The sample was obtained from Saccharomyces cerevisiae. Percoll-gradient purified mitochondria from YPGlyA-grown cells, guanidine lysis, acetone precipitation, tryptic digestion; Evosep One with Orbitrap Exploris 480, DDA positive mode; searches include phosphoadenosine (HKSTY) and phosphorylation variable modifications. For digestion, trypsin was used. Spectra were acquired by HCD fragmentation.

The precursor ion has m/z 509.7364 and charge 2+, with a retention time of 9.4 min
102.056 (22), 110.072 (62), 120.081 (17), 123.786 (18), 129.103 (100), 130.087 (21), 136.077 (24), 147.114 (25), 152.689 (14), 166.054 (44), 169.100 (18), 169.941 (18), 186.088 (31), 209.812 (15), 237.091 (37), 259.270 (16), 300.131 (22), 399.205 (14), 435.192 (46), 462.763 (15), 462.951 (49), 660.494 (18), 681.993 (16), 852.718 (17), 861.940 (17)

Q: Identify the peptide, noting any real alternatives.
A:
1. GQNVANPTAM(ox) (prob. 99%)

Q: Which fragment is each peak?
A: 435.19 y4, 166.05 y1, 237.09 y2, 186.09 b2, 300.13 b3, 102.06 y1-CH4SO

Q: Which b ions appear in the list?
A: b2 and b3.